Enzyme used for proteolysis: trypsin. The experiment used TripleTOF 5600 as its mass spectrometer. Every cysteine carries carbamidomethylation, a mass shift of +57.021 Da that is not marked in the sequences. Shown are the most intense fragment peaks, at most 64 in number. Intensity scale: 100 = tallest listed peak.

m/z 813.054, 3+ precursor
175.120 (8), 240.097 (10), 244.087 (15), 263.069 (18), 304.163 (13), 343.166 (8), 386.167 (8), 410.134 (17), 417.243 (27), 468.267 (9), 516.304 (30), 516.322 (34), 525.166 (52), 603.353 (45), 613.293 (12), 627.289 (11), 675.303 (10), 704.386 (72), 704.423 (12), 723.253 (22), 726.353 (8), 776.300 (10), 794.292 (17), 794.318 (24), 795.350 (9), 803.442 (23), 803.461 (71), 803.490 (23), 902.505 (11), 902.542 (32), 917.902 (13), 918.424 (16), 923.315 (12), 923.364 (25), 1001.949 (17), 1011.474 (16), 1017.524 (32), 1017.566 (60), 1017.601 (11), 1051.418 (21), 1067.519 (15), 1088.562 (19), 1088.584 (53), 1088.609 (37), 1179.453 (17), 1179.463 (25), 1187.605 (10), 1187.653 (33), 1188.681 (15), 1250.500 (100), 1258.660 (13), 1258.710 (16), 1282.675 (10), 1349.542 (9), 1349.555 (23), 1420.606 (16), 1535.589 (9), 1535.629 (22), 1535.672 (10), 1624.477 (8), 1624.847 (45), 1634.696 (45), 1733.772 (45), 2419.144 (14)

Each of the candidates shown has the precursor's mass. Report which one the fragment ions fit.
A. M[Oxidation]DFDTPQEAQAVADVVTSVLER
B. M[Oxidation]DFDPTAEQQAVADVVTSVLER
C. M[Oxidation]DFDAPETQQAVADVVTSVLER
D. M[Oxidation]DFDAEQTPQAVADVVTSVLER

M[Oxidation]DFDPTAEQQAVADVVTSVLER, labeled B. The b and y ion matches total 24 for A, 26 for B, 24 for C and 23 for D.

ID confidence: 99%
Identified fragments:
- b11, 1250.500
- y6, 704.386
- y7, 803.461
- y9, 1017.566
- y10, 1088.584
- b4, 525.166
- y5, 603.353
- b16, 1733.772
- b15, 1634.696
- y4, 516.322
- y11, 1187.653
- y8, 902.542
- y3, 417.243
- b8, 923.364
- b10, 1179.463
- b12, 1349.555
- b6, 723.253
- b14, 1535.629
- b9, 1051.418
- b2, 263.069
- b7, 794.292
- b3, 410.134
- y12, 1258.710
- b13, 1420.606
- y2, 304.163
- b7-H2O, 776.300
- y1, 175.120
- EQQ internal, 386.167